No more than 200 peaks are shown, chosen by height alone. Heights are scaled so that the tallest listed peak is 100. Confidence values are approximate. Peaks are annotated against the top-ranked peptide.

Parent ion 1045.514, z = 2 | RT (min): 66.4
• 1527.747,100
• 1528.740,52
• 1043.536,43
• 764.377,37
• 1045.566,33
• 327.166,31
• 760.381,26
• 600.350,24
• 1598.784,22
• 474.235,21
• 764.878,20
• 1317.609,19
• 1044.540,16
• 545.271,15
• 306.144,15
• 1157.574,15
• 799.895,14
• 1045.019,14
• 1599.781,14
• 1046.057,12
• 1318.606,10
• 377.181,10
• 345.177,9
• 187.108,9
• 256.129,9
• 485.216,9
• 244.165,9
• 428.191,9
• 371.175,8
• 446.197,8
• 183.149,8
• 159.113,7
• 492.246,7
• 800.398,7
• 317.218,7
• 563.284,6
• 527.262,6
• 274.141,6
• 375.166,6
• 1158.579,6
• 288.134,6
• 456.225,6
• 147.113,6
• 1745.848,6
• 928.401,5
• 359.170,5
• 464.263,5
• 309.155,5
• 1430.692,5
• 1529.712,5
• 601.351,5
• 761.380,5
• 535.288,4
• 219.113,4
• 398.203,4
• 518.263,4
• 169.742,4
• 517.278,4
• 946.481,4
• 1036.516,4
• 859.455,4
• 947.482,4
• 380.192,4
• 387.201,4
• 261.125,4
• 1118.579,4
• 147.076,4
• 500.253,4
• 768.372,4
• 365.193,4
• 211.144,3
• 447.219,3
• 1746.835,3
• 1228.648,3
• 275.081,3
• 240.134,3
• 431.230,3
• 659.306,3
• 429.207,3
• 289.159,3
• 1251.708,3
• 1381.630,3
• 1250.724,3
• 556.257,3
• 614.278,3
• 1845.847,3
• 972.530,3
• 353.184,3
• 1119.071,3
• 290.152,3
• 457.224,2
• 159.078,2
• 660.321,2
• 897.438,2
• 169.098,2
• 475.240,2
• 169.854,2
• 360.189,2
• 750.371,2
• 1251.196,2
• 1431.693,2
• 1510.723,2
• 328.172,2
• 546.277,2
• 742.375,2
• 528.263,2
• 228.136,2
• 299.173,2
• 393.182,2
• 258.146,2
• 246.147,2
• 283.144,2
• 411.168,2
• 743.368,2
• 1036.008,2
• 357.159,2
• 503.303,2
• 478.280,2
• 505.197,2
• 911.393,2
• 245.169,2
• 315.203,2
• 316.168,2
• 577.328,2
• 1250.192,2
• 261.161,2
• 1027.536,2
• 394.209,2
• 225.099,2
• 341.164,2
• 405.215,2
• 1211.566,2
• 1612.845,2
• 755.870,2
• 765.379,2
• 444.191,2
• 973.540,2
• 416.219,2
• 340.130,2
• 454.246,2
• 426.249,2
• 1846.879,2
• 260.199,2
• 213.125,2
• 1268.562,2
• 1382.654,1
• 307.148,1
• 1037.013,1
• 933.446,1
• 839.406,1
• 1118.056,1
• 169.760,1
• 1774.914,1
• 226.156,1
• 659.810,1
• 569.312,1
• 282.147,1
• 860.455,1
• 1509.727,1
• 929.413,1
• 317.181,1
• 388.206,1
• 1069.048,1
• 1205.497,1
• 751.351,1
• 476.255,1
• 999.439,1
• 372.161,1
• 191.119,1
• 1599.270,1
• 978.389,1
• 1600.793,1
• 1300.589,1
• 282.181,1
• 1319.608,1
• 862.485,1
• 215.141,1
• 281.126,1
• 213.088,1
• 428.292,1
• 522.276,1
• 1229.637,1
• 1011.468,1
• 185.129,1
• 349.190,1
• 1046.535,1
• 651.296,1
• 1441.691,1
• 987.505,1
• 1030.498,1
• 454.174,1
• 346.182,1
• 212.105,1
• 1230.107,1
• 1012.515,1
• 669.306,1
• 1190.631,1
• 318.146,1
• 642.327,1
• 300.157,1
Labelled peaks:
y1 +K 147.113
y2 +I 260.199
y3 +G 317.218
y4 +W 503.303
y5 +P 600.350
y6 +C[Carbamidomethyl] 760.381
y7 +V 859.455
y8 +S 946.481
y9 +P 1043.536
y9^2 522.276
y10 +N 1157.574
y11 +C[Carbamidomethyl] 1317.609
y11^2 659.306
y12 +I 1430.692
y13 +P 1527.747
y13^2 764.377
y14 +A 1598.784
y14^2 799.895
y15 +F 1745.848
b2 +SV 187.108
b3 +S 274.141
b4 +A 345.177
b5 +F 492.246
b6 +A 563.284
b9 +PIC[Carbamidomethyl] 933.446
y11-NH3 1300.589
y13-H2O 1509.727
y13-NH3 1510.723
y13-NH3^2 755.870
b2-H2O 169.098
b3-H2O 256.129
b4-H2O 327.166
b5-H2O 474.235
b6-H2O 545.271
b7-H2O 642.327
a2 159.113
a3 246.147
a4 317.181
a6 535.288
prec-H2O^2 1036.516
int SA 159.078
int PI-CO 183.149
int AF-CO 191.119
int PI 211.144
int NP 212.105
int AF 219.113
int VSA-H2O 240.134
int VSA 258.146
int C[Carbamidomethyl]N 275.081
int API 282.181
int SAF-H2O 288.134
int AFA 290.152
int SAF 306.144
int FAP 316.168
int PWG 341.164
int VC[Carbamidomethyl]P 357.159
int PIC[Carbamidomethyl] 371.175
int SAFA 377.181
int AFAP 387.201
int NPSV 398.203
int VSAF 405.215
int PSVC[Carbamidomethyl] 444.191
int PWGI 454.246
int PIC[Carbamidomethyl]N 485.216
int PIC[Carbamidomethyl]NPS 669.306
int SAF 13C 307.148
b4-H2O 13C 328.172
b4 13C 346.182
int AFAP 13C 388.206
b5-H2O 13C 475.240
b6-H2O 13C 546.277
y5 13C 601.351
y11^2 13C 659.810
y6 13C 761.380
y13^2 13C 764.878
y13^2 13C2 765.379
y14^2 13C 800.398
y7 13C 860.455
y8 13C 947.482
prec-H2O^2 13C 1037.013
y9 13C 1044.540
y10 13C 1158.579
y11 13C 1318.606
y11 13C2 1319.608
y12 13C 1431.693
y13 13C 1528.740
y14 13C 1599.781
y14 13C2 1600.793
Proposed peptide: SVSAFAPIC[Carbamidomethyl]NPSVC[Carbamidomethyl]PWGIK, probability 0.99
Modified residues: carbamidomethylation on C9 and carbamidomethylation on C14 | Calculated monoisotopic mass: 2089.0125 Da | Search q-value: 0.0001 | Protein: S-formylglutathione hydrolase (PSYICH_LOCUS8679, A0A9P0D085) | Position in protein: 169-187 | Species: Psylliodes chrysocephalus | Order not shown by the fragments: S1-V2

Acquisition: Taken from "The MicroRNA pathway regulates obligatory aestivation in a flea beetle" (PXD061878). Organism of origin: Psylliodes chrysocephalus. The sample: material: whole body, adult females (pool of 4). For digestion, trypsin was used. Fragmentation was carried out by HCD, with Q Exactive as the instrument.